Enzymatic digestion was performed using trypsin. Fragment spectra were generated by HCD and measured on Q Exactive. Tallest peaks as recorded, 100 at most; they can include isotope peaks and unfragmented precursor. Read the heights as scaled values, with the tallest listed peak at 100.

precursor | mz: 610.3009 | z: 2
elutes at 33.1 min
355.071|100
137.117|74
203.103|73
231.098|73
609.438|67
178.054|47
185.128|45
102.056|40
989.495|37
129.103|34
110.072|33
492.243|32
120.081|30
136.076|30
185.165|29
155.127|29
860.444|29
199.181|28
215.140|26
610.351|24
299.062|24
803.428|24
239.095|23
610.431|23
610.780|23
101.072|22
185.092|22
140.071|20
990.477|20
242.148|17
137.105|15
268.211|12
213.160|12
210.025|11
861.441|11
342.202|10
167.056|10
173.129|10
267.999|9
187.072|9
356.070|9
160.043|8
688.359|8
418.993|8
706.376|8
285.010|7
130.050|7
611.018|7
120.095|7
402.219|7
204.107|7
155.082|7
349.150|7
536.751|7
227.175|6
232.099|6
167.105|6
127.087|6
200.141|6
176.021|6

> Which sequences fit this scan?
TEEGPTLSYGR(+10.01)
Reliability: probable

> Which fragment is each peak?
a_2 (203.10) | b_2 (231.10) | y_1 (185.13) | imm. E (102.06) | y_9 (989.50) | y_4 (492.24) | imm. Y (136.08) | y_8 (860.44) | y_7 (803.43) | y_2 (242.15) | y_8+i (861.44) | y_6-H2O (688.36) | y_6 (706.38) | y_7^2 (402.22) | a_2+i (204.11) | b_2+i (232.10)

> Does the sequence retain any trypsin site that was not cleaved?
No, none.

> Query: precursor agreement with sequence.
Referenced to the computed m/z of 610.2951, the error is +9.5 ppm.

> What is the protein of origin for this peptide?
Matrin-3 (MATR3, P43243, Homo sapiens), residues 150 to 160.

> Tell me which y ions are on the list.
y1, y2, y4, y6, y7, y8 and y9.